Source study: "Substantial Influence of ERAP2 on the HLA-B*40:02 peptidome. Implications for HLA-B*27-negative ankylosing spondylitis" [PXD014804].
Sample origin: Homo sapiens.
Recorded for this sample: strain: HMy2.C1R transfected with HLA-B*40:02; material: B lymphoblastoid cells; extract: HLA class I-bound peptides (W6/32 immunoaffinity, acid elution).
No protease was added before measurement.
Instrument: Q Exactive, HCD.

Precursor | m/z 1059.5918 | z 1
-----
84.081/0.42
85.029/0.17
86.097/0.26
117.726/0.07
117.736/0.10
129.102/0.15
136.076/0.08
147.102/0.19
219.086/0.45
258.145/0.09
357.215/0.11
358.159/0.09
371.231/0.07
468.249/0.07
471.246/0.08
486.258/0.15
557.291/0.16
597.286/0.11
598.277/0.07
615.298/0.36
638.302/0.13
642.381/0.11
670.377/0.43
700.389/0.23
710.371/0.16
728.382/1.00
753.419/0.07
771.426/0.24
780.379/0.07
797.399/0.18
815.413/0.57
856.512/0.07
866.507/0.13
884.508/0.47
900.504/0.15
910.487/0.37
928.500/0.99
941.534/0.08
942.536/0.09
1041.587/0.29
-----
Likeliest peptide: KEVEEISLL (firm)
PTMs: none; Error: -1.3 ppm; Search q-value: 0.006; Observed mass: 1058.585 Da
Ion assignments:
b(2) 258.145
b(3) 357.215
b(4) 486.258
b(5) 615.298
b(6) 728.382
b(7) 815.413
b(8) 928.500
b(4)-H2O 468.249
b(5)-H2O 597.286
b(5)-NH3 598.277
b(6)-H2O 710.371
b(7)-H2O 797.399
b(8)-H2O 910.487
a(6) 700.389
a(8) 900.504
p-H2O 1041.587
internal EVE 358.159
internal VEEI 471.246
immonium K-NH3 84.081
immonium L/I 86.097